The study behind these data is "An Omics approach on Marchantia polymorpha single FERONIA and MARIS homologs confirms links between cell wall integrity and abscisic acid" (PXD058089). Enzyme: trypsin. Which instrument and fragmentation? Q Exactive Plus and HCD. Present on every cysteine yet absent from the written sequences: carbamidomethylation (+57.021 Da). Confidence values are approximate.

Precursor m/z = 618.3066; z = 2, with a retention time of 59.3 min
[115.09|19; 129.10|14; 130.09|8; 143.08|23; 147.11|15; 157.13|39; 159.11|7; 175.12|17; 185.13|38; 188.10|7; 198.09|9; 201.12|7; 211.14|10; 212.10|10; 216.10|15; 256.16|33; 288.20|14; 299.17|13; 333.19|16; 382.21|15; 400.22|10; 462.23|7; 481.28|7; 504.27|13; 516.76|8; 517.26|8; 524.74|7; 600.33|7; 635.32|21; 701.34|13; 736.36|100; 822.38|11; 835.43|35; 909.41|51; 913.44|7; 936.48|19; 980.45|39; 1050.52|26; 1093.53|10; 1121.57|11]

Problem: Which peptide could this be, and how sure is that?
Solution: AALASCTVEWK
Conf.: 99%
Close rivals: none

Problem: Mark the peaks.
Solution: 115.09 a2; 129.10 y1-H2O; 130.09 y1-NH3; 143.08 b2; 147.11 y1; 256.16 b3; 333.19 y2; 462.23 y3; 822.38 y6; 909.41 y7; 980.45 y8; 1093.53 y9

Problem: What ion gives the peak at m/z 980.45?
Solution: m/z 980.45 corresponds to y8, i.e. the last 8 residues (ASCTVEWK), charge 1+.

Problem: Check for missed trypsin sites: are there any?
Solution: There are none.

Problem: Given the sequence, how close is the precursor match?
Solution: Calculated m/z 618.3081 implies an error of -2.4 ppm.

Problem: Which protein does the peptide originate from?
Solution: FRIGIDA-like protein (Mp_1g06900, A0AAF6AMD0), residues 35 to 45; the same sequence is also encoded elsewhere (other genes: 1).